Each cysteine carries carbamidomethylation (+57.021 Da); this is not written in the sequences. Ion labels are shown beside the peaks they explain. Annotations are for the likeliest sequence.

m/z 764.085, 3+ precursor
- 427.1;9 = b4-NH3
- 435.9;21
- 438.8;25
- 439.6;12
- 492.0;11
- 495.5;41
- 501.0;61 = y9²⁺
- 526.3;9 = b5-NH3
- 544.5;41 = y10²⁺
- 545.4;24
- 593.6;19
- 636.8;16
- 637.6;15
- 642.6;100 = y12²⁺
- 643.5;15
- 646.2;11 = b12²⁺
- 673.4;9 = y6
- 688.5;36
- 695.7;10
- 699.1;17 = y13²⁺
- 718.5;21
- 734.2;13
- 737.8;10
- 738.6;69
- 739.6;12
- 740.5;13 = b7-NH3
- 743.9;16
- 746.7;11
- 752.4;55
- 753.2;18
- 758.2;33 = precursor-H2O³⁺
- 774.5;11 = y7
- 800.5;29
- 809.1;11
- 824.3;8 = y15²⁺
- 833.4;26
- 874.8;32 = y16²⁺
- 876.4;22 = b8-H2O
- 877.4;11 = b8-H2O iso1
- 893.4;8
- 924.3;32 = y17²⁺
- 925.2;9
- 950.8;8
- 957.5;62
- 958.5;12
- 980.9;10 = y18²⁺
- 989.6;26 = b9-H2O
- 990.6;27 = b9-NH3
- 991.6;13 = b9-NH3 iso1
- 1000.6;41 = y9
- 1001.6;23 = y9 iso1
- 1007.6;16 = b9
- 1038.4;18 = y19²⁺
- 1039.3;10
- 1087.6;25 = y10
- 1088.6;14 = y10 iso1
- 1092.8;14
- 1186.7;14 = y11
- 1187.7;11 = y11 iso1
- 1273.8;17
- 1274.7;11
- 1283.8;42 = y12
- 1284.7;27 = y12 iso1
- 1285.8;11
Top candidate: QSDIVTLHIPVSPETQGLISR
Match probability: 99%
Theoretical neutral mass: 2289.2329 Da
Intensity explained: 51%
Stretches of unproven order: Q1-S2, L7-H8, P13-E14, Q16-R21

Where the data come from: Taxonomy: Eubacterium limosum. The sample: strain: ATCC 8486; material: cells; medium: defined medium with 50 mM proline betaine; treatment: growth substrate proline betaine. Digested with trypsin. Measured on Orbitrap Fusion. Fragment masses are of low resolution, good to about 0.5 m/z.